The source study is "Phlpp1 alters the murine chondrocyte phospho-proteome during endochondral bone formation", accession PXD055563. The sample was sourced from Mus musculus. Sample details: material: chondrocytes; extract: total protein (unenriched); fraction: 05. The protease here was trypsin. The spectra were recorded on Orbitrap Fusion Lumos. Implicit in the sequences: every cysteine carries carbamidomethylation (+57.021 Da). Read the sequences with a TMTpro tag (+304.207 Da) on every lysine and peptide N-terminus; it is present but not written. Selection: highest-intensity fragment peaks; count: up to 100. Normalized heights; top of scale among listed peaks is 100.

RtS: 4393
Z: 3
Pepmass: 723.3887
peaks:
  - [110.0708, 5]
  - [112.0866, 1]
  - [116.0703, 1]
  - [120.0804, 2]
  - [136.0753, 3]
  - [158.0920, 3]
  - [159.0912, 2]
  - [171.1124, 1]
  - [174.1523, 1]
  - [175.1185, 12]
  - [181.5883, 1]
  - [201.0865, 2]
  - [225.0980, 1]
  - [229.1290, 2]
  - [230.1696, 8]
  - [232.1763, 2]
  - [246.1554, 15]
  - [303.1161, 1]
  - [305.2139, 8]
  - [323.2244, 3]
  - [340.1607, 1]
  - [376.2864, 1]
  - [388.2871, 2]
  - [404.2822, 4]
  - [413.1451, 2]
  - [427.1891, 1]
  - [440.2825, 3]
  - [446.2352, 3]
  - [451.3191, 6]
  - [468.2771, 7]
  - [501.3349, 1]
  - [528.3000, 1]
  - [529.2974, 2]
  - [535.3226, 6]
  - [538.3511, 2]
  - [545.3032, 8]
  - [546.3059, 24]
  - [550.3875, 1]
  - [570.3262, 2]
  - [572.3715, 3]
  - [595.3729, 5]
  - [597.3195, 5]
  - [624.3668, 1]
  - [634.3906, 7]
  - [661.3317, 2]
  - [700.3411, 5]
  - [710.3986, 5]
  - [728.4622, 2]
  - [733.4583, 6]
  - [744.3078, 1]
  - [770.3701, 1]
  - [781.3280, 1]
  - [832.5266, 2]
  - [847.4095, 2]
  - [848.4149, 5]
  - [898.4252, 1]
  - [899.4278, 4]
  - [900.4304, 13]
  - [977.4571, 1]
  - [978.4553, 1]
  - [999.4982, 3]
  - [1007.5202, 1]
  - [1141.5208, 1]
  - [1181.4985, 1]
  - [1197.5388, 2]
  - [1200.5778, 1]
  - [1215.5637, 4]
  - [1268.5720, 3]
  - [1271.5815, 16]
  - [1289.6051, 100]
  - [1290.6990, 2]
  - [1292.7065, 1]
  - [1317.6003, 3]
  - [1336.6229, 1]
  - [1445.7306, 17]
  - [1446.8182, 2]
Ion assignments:
mz,ion
110.0708,imm H
305.2139,whole tag
376.2864,a1
404.2822,b1
451.3191,y1
535.3226,b2
538.3511,y2
595.3729,y3
634.3906,b3
710.3986,y4
733.4583,b4
832.5266,b5
1336.6229,y10
Plausible peptides:
- VMVVVTDGESHDGSK, probability 90%
Modifications: only the fixed ones; Molecular formula: C80[13C]14H156N20[15N]4O31S; Theoretical neutral mass: 2167.1440 Da; Mass error: +0.1 ppm; Intensity explained: 15%; Bonds covered: 9 of 14; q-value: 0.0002; Species: Mus musculus; Measured neutral mass: 2167.144 Da; Residues whose order the peaks leave open: T6-H11